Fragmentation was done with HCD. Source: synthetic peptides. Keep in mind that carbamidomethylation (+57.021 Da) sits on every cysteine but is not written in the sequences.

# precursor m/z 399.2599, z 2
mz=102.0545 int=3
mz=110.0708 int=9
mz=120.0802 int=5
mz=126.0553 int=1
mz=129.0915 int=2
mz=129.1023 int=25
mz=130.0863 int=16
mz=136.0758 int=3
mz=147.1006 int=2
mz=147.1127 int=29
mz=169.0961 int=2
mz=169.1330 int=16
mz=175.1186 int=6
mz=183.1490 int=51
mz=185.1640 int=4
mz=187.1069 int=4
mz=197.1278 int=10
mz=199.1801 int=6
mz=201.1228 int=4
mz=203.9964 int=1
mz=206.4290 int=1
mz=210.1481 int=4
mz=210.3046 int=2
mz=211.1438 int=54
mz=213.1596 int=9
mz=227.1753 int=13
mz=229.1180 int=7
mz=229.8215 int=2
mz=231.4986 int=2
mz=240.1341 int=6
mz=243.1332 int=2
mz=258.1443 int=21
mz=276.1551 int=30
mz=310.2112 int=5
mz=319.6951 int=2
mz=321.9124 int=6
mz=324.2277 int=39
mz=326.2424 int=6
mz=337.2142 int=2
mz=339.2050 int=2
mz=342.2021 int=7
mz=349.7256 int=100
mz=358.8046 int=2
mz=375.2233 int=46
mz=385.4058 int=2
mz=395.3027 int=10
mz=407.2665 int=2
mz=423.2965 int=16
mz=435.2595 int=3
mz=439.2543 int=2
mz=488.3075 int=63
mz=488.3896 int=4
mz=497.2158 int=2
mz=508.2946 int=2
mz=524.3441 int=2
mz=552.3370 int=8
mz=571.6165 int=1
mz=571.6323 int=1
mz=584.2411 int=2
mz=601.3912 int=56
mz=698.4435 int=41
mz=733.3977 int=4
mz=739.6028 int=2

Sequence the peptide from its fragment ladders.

With m/z 399.2599 and charge 2+, the precursor has a neutral mass of 796.505 Da.

y-ion series, C-terminus onward, starting at 19.018 (water plus a proton):
y1 147.1127: +128.0949 = K
y2 276.1551: +129.0424 = E
y3 375.2233: +99.0682 = V
y4 488.3075: +113.0842 = L/I
y5 601.3912: +113.0837 = L/I
y6 698.4435: +97.0523 = P
From the final y ion to the full peptide (MH+): 99.07 = V

b ladder, starting at 1.007 for a proton, read from the N-terminus:
b2 197.1278: +196.1205 = a gap, perhaps P + V
b3 310.2112: +113.0834 = L/I
b4 423.2965: +113.0853 = L/I
What remains between the final b ion and the whole peptide (MH+, less water)? 356.21 = an unassigned stretch

Sequence matched: VPLIVEK (theoretical mass 796.506 Da). The mass differences alone cannot distinguish L from I.

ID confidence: 0.99
Assignments:
| m/z | ion |
|---|---|
| 102.0545 | immonium E |
| 129.1023 | y1-H2O |
| 130.0863 | y1-NH3 |
| 147.1127 | y1 |
| 169.1330 | a2 |
| 183.1490 | int. PL-CO |
| 185.1640 | int. IV-CO |
| 197.1278 | b2 |
| 199.1801 | int. LI-CO |
| 201.1228 | int. VE-CO |
| 211.1438 | int. PL |
| 213.1596 | int. IV |
| 227.1753 | int. LI |
| 229.1180 | int. VE |
| 258.1443 | y2-H2O |
| 276.1551 | y2 |
| 310.2112 | b3 |
| 324.2277 | int. PLI |
| 326.2424 | int. LIV |
| 342.2021 | int. IVE |
| 349.7256 | y6 2+ |
| 375.2233 | y3 |
| 395.3027 | a4 |
| 423.2965 | b4 |
| 488.3075 | y4 |
| 552.3370 | int. PLIVE |
| 601.3912 | y5 |
| 698.4435 | y6 |